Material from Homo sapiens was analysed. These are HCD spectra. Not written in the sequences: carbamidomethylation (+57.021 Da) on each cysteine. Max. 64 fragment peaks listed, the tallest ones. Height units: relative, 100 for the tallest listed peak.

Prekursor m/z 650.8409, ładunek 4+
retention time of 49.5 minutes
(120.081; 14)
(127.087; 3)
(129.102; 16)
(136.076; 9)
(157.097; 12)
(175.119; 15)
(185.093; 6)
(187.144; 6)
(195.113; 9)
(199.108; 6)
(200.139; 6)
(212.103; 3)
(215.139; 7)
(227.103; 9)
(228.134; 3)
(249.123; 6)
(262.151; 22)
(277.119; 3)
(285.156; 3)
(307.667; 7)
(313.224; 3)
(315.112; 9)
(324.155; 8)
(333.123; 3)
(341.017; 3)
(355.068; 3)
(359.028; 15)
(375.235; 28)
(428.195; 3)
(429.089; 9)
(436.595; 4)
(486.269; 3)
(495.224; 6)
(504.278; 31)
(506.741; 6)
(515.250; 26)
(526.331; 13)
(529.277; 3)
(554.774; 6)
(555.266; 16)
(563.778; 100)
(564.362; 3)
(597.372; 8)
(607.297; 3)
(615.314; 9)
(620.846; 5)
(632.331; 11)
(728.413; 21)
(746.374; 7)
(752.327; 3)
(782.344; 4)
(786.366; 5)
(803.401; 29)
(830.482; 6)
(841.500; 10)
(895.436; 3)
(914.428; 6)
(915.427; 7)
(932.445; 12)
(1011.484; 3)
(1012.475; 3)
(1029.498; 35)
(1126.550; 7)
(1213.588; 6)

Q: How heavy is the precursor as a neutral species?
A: The value is 2599.334 Da, the product of (m/z − 1.00728) and 4.

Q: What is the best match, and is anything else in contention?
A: KINVAM(+15.99)ICQTLVSPPEGNQEISR (strong)

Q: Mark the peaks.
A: 563.778 (y10++), 1029.498 (y9+), 504.278 (y4+), 803.401 (y7+), 375.235 (y3+), 515.250 (y9++), 262.151 (y2+), 555.266 (y10-NH3++), 175.119 (y1+), 526.331 (b5+), 932.445 (y8+), 157.097 (int(SP-CO)), 632.331 (y5+), 195.113 (int(PP)), 615.314 (y5-NH3+), 227.103 (int(PE)), 324.155 (int(PPE)), 307.667 (y5-H2O++), 915.427 (y8-H2O+ 13C), 1126.550 (y10+), 215.139 (int(TL)), 746.374 (y6+), 199.108 (int(PE-CO)), 200.139 (int(IN-CO)), 187.144 (int(TL-CO)), 506.741 (y9-NH3++), 914.428 (y8-H2O+), 185.093 (int(SP)), 1213.588 (y11+), 495.224 (int(PPEGN)), 554.774 (y10-H2O++), 786.366 (y7-NH3+), 1012.475 (y9-NH3+), 285.156 (int(NVA)), 607.297 (y11++), 486.269 (y4-H2O+), 1011.484 (y9-H2O+), 228.134 (int(IN))

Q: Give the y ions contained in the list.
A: y1, y2, y3, y4, y5, y6, y7, y8, y9, y10 and y11.

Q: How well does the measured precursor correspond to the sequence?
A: The deviation from the calculated m/z of 650.8347 is +9.5 ppm.

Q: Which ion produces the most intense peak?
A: m/z 563.778 is y10++: the last 10 residues (PPEGNQEISR), charge 2+.

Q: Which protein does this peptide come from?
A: Ceramide transfer protein (CERT1, Q9Y5P4), residues 548 to 570.